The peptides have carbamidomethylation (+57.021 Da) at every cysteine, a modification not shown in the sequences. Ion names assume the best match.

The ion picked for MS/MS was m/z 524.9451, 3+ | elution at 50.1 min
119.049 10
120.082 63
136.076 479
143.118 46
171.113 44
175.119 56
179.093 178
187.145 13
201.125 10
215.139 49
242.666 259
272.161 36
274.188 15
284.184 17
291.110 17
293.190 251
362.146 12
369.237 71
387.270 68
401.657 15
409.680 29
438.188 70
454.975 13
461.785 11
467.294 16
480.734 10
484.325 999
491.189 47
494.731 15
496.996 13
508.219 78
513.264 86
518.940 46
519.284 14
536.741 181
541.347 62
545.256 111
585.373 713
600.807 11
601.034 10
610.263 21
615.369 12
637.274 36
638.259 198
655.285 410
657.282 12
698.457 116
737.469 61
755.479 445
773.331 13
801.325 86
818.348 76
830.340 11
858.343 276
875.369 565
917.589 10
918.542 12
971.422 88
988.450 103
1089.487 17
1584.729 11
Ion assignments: 175.119 is y1+ +R; 274.188 is y2+ +V; 387.270 is y3+ +L; 484.325 is y4+ +P; 242.666 is y4++; 585.373 is y5+ +T; 293.190 is y5++; 698.457 is y6+ +L; 755.479 is y7+ +G; 918.542 is y8+ +Y; 508.219 is b4+; 655.285 is b5+ +F; 818.348 is b6+ +Y; 409.680 is b6++; 875.369 is b7+ +G; 438.188 is b7++; 988.450 is b8+ +L; 494.731 is b8++; 545.256 is b9++ +T; 467.294 is y4-NH3+; 284.184 is y5-H2O++; 737.469 is y7-H2O+; 369.237 is y7-H2O++; 291.110 is b2-H2O+; 362.146 is b3-H2O+; 491.189 is b4-NH3+; 637.274 is b5-H2O+; 638.259 is b5-NH3+; 801.325 is b6-NH3+; 858.343 is b7-NH3+; 971.422 is b8-NH3+; 536.741 is b9-NH3++; 518.940 is parent-H2O+++; 143.118 is GL-CO internal; 171.113 is GL internal; 187.145 is LT-CO internal; 215.139 is LT internal; 272.161 is GLT internal; 120.082 is Imm-F; 136.076 is Imm-Y
Top candidate: [Acetyl]-HEAQFYGLTPLVR
ID confidence: 0.99
Mods: acetylation on the N-terminus
Molecular formula: C73H109N19O20
Calculated monoisotopic mass: 1571.8096 Da
Backbone bonds with an ion: 9 of 12
Protein's organism: Homo sapiens
Residues whose order the peaks leave open: H1-Q4

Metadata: The material is from Homo sapiens. Fragmentation technique: HCD.